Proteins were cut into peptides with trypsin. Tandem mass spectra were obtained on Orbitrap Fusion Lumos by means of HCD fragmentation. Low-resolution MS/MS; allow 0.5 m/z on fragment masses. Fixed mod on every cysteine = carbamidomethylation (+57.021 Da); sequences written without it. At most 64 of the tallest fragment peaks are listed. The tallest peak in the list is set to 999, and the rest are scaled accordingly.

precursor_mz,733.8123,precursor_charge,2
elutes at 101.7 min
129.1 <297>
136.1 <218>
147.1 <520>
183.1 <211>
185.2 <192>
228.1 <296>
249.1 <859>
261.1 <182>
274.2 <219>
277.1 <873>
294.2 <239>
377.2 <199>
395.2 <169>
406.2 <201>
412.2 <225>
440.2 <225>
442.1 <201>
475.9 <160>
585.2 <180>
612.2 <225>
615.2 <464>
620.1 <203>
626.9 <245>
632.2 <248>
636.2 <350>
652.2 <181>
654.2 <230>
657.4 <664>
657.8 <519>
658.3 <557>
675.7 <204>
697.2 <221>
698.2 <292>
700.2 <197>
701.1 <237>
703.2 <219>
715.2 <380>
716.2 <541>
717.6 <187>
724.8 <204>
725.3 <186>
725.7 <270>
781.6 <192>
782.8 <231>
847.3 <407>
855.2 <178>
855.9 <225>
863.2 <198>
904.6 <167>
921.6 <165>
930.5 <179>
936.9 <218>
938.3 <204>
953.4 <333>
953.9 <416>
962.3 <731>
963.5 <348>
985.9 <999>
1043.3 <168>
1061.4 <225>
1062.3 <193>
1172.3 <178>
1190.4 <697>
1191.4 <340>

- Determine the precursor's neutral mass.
  Take the m/z, subtract 1.00728, multiply what remains by 2, and you get 1465.610 Da.

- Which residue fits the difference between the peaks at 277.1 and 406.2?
  Peak-to-peak difference 129.1; matches glutamate (E), residue mass 129.0.

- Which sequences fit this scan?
  1. FEEVDFTCEYK (0.99)

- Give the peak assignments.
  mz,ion
129.1,y1-H2O
136.1,immonium Y
147.1,y1
249.1,a2
277.1,b2
406.2,b3
620.1,b5
700.2,y5
724.8,p-H2O++
847.3,y6
962.3,y7
963.5,y7 isotope
1061.4,y8
1062.3,y8 isotope
1190.4,y9
1191.4,y9 isotope